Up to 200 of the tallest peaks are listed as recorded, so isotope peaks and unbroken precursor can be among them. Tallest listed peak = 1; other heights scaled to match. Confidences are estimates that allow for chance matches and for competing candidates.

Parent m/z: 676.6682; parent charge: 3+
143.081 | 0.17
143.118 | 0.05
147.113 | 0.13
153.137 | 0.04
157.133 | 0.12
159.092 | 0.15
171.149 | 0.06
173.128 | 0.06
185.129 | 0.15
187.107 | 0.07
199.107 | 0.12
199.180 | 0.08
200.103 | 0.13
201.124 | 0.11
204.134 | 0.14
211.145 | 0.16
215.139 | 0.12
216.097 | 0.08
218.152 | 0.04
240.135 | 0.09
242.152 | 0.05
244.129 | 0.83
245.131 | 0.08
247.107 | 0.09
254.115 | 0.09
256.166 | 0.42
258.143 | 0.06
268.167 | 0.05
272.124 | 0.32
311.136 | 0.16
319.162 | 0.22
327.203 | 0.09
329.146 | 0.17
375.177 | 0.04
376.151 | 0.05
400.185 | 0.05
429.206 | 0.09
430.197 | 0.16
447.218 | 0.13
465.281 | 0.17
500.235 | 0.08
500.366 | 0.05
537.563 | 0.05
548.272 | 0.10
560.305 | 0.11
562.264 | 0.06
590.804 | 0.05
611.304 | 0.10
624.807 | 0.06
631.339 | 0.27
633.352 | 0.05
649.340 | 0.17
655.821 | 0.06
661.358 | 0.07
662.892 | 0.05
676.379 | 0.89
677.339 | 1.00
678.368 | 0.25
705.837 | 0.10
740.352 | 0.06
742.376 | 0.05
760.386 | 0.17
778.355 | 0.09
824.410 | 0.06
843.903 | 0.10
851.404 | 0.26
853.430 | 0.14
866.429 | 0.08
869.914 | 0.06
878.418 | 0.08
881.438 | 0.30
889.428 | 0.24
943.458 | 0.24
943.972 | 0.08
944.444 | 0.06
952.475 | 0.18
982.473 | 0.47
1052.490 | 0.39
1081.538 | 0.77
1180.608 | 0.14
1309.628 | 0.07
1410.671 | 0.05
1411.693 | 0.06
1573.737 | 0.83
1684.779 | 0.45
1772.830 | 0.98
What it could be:
1) AALAQYTEKYEEALQD(cam)K (prob. 55%)
2) AALAQYTEKYEEALQDK(cam) (prob. 20%)
The doubt is over which residue is modified.
Neutral mass: 2026.983 Da
Ion assignments (first sequence):
143.081 → b2
147.113 → y1
157.133 → AL-CO internal
185.129 → AL internal
200.103 → AQ internal
240.135 → EK-H2O internal
242.152 → LQ internal
256.166 → b3
258.143 → EK internal
319.162 → y2
327.203 → b4
429.206 → y3-H2O
430.197 → y3-NH3
447.218 → y3
560.305 → y4
590.804 → y9++
631.339 → y5
705.837 → y11++
742.376 → y6-H2O
760.386 → y6
851.404 → y13++
878.418 → y14-NH3++
889.428 → y7
943.458 → y15++
1052.490 → y8
1309.628 → y10
1410.671 → y11
1573.737 → y12
1684.779 → y13-NH3
1772.830 → y14

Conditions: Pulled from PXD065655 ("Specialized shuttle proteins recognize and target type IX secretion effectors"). The specimen is from Flavobacterium johnsoniae. Digest: trypsin. Instrument for these spectra: Q Exactive Plus. These are deconvoluted peaks, so an ion of higher charge, the precursor included, can appear at its 1+ m/z.